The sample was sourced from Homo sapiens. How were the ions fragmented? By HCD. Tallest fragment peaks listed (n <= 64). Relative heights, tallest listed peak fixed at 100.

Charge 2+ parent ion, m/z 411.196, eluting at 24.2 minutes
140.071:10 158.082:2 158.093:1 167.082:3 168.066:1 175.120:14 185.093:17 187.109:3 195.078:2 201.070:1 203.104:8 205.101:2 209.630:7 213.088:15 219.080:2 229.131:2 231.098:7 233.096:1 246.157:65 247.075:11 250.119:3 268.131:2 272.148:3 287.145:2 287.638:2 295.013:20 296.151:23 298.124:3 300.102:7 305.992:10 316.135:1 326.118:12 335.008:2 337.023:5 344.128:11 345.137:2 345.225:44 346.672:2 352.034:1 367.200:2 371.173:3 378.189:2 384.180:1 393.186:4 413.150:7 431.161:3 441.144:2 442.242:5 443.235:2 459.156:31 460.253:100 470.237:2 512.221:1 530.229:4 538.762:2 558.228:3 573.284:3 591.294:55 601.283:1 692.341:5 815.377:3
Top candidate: ETMDVAR
Confidence: 0.99
PTMs: none
Intensity explained: 73%
Protein match: Signal transducer and activator of transcription 5A (STAT5A, P42229)
Position in protein: 756-762
Taxon: Homo sapiens
Observed mass: 820.377 Da
Residues the ladder does not order: none
Fragment ions: {"158.093": "y1-NH3", "175.120": "y1", "203.104": "a2", "205.101": "int. TM-CO", "213.088": "b2-H2O", "219.080": "int. MD-CO", "229.131": "y2-NH3", "231.098": "b2", "233.096": "int. TM", "246.157": "y2", "247.075": "int. MD", "287.145": "y5-H2O^2", "287.638": "y5-NH3^2", "296.151": "y5^2", "344.128": "b3-H2O", "345.225": "y3", "346.672": "y6^2", "442.242": "y4-H2O", "459.156": "b4-H2O", "460.253": "y4", "558.228": "b5-H2O", "573.284": "y5-H2O", "591.294": "y5", "692.341": "y6"}